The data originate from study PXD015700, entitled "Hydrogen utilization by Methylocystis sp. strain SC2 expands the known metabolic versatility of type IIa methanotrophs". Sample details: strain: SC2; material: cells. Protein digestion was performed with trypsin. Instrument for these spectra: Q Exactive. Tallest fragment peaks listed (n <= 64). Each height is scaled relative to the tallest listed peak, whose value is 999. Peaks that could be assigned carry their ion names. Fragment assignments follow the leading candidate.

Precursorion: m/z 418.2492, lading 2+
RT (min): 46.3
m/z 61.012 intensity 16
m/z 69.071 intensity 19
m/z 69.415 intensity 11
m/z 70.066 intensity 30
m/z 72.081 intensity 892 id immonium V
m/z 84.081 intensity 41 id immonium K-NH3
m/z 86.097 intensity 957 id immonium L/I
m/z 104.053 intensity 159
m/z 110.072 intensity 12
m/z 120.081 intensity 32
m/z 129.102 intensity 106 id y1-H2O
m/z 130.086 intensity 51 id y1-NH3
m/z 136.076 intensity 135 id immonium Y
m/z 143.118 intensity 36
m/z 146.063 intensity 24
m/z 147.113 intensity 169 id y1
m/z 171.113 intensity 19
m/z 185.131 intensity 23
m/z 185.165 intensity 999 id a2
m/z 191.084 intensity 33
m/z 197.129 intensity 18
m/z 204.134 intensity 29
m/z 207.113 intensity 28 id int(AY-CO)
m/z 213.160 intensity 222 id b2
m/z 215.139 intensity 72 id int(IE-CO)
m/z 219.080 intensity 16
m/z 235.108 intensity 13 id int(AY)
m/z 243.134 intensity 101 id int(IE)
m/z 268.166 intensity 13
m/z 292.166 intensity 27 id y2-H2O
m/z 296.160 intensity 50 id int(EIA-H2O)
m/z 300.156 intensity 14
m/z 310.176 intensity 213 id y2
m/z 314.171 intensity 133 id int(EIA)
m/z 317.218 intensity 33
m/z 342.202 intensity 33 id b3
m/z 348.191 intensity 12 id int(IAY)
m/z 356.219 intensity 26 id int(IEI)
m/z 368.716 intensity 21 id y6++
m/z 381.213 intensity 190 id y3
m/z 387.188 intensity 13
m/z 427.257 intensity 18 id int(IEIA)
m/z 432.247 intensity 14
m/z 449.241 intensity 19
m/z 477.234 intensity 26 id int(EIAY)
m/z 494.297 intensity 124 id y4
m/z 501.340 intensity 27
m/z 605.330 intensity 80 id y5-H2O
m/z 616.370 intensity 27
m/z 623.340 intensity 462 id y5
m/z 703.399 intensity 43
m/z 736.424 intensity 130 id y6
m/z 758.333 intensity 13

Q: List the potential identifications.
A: VIEIAYK (prob. 99%)

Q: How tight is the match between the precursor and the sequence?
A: From the calculated m/z, 418.2498, an error of -1.5 ppm follows.

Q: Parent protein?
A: Serine--glyoxylate aminotransferase (EHO51_12220, A0A3G8M626, Methylocystis rosea), residues 321 to 327; the same sequence is also encoded elsewhere (other genes: 1).

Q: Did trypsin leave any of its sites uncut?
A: No missed cleavages.

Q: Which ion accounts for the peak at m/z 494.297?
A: The identity of the m/z 494.297 peak is y4: the last 4 residues (IAYK), charge 1+.